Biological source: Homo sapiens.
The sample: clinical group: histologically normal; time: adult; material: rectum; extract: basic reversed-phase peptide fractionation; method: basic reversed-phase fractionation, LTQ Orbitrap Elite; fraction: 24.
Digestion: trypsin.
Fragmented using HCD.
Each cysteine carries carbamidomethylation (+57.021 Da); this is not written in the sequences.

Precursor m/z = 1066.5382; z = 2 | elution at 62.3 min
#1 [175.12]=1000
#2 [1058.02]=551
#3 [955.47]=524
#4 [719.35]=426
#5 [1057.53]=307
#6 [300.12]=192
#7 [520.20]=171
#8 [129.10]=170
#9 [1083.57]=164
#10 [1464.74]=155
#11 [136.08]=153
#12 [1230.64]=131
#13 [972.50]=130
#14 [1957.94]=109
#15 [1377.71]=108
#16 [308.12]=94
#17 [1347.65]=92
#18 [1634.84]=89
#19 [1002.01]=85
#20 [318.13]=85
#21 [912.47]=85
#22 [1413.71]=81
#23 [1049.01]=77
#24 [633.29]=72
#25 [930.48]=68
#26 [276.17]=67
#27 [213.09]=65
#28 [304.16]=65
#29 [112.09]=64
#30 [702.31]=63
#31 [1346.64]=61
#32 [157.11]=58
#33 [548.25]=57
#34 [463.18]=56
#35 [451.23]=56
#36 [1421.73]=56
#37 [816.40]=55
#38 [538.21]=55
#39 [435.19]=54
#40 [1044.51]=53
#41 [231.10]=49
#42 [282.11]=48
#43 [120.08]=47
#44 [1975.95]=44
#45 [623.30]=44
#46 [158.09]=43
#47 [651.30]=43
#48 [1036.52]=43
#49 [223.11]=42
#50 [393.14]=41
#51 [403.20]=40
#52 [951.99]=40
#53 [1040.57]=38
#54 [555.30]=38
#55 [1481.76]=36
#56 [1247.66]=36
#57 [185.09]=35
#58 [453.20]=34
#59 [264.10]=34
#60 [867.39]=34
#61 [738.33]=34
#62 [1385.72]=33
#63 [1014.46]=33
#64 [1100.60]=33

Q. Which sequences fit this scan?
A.
1) ETSYGLSFFKPRPGNFER (99%)

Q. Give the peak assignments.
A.
112.09 immonium R-NH3
120.08 immonium F
136.08 immonium Y
157.11 y1-H2O
158.09 y1-NH3
175.12 y1
213.09 b2-H2O
231.10 b2
276.17 internal FK
300.12 b3-H2O
304.16 y2
308.12 internal SYG
318.13 b3
451.23 y3
463.18 b4-H2O
520.20 b5-H2O
538.21 b5
548.25 y4-NH3
623.30 a6
633.29 b6-H2O
651.30 b6
702.31 y6-NH3
719.35 y6
738.33 b7
867.39 b8-H2O
955.47 y8-NH3
972.50 y8
1002.01 y17^2
1014.46 b9-H2O
1057.53 prec-H2O^2
1058.02 prec-NH3^2
1083.57 y9-NH3
1100.60 y9
1230.64 y10-NH3
1247.66 y10
1377.71 y11-NH3
1385.72 a12
1413.71 b12
1464.74 y12-NH3
1481.76 y12
1634.84 y14-NH3
1957.94 b17

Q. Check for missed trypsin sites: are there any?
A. None present.

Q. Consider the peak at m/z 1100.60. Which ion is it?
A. m/z 1100.60 represents y9, namely the last 9 residues (KPRPGNFER), charge 1+.

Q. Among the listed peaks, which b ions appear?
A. b2, b3, b5, b6, b7, b12 and b17.